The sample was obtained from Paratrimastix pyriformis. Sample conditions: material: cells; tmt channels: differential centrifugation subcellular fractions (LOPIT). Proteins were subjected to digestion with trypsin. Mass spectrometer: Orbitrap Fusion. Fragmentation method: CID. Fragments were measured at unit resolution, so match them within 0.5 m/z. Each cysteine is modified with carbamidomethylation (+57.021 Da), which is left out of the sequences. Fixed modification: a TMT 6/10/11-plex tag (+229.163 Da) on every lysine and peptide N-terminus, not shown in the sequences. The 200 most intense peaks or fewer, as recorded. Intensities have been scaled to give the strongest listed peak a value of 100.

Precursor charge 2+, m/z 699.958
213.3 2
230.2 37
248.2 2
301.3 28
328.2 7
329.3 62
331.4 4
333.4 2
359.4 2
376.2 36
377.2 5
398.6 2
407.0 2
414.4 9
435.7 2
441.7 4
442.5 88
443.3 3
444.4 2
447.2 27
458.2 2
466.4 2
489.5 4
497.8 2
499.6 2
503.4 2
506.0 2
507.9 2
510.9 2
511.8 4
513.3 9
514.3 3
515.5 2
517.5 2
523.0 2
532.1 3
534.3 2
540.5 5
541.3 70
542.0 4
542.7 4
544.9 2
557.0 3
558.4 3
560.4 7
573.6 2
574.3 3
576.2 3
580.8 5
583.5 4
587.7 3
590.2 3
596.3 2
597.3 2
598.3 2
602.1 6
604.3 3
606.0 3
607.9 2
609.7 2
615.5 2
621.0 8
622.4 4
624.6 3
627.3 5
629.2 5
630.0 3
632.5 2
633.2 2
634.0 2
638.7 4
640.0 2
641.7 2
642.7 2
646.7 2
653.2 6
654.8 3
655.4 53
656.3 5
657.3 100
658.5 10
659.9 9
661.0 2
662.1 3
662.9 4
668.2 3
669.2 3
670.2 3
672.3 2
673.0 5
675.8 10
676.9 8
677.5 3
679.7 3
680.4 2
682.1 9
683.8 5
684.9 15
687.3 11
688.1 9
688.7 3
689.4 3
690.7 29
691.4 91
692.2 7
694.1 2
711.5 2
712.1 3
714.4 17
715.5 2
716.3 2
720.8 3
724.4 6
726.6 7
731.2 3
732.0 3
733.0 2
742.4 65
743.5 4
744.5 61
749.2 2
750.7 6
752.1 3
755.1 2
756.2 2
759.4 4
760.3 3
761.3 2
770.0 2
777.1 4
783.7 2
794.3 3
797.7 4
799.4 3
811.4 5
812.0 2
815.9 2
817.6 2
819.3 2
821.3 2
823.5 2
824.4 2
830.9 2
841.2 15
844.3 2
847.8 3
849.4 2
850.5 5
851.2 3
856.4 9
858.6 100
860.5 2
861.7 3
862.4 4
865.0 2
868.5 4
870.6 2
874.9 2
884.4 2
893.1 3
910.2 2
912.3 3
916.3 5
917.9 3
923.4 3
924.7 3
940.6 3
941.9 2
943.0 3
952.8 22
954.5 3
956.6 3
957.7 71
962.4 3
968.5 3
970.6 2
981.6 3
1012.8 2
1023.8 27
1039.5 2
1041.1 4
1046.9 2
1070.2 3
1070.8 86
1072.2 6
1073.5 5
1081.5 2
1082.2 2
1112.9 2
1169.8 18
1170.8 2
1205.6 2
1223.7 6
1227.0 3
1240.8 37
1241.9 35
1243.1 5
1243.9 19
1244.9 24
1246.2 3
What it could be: {"VLVNSPLAK": "99%"}
PTMs: only the fixed ones | Elemental formula: C59[13C]8H117N13[15N]2O16 | Calculated mass: 1397.9012 Da | Backbone bonds with an ion: 8 of 8 | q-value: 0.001 | Source protein: V-type proton ATPase subunit (PAPYR_3653, A0ABQ8UM46) | Organism: Paratrimastix pyriformis | Cleavage: one end was not made by the enzyme
Peak annotations: 376.2 y1, 447.2 y2, 560.4 y3, 657.3 y4, 744.5 y5, 858.6 y6, 957.7 y7, 1070.8 y8, 329.3 b1, 442.5 b2, 541.3 b3, 655.4 b4, 742.4 b5, 952.8 b7, 1023.8 b8, 301.3 a1, 414.4 a2, 513.3 a3, 714.4 a5, 691.4 precursor-H2O++, 377.2 y1 isotope, 443.3 b2 isotope, 656.3 b4 isotope, 658.5 y4 isotope, 743.5 b5 isotope